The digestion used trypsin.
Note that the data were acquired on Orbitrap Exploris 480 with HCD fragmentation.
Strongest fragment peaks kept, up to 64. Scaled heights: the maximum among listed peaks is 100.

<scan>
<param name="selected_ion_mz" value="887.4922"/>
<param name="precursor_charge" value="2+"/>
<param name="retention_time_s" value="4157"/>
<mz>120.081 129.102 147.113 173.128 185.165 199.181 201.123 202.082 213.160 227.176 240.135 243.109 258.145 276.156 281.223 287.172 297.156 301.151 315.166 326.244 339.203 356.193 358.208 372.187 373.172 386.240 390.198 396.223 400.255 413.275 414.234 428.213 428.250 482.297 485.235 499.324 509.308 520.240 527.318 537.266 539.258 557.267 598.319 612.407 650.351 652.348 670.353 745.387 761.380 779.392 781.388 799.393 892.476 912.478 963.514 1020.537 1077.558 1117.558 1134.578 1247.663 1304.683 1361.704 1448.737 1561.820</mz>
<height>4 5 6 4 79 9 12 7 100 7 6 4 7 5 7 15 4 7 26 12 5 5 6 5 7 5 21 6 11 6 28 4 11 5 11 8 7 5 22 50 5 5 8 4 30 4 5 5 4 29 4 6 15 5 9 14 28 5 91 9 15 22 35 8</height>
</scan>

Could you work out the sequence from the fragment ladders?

With m/z 887.4922 and charge 2+, the precursor has a neutral mass of 1772.970 Da.

y ions in order from the C-terminus, measured from water plus a proton (19.018):
y1 147.113: +128.095 = K
y2 276.156: +129.043 = E
y3 390.198: +114.042 = N
y4 537.266: +147.068 = F
y5 650.351: +113.085 = L/I
y6 779.392: +129.041 = E
y7 892.476: +113.084 = L/I
y8 963.514: +71.038 = A
y9 1020.537: +57.023 = G
y10 1077.558: +57.021 = G
y11 1134.578: +57.020 = G
y12 1247.663: +113.085 = L/I
y13 1304.683: +57.020 = G
y14 1361.704: +57.021 = G
y15 1448.737: +87.033 = S
y16 1561.820: +113.083 = L/I
Last y -> MH+ (whole peptide): 212.16 = possibly L/I + V

b series | from N-terminus | start H+ (1.007):
b2 213.160: +212.153 = possibly L/I + V
b3 326.244: +113.084 = L/I
b4 413.275: +87.031 = S
b? 527.318: +114.043 = a gap consistent with N, or G + G

Combined: [212.153 Da]LSGGLGGGALELFNEK. These steps give only the mass of each gap. Each L may be isoleucine.

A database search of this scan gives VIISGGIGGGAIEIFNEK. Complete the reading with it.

212.153 Da is VI, whose residues add up to 212.152.
Total: 1772.967 Da calculated, 1772.970 Da from the precursor.

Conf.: 0.99
Interpreted peaks:
  147.113 y1
  276.156 y2
  390.198 y3
  537.266 y4
  650.351 y5
  779.392 y6
  892.476 y7
  963.514 y8
  1020.537 y9
  1077.558 y10
  1134.578 y11
  1247.663 y12
  1304.683 y13
  1361.704 y14
  1448.737 y15
  1561.820 y16
  213.160 b2
  326.244 b3
  413.275 b4
  527.318 b6
  129.102 y1-18
  258.145 y2-18
  372.187 y3-18
  373.172 y3-17
  520.240 y4-17
  761.380 y6-18
  1117.558 y11-17
  509.308 b6-18
  185.165 a2
  499.324 a6
  173.128 internal IS-28
  199.181 internal II-28
  201.123 internal IS
  202.082 internal SGG
  227.176 internal II
  243.109 internal GGGA
  315.166 internal ISGG
  120.081 imm F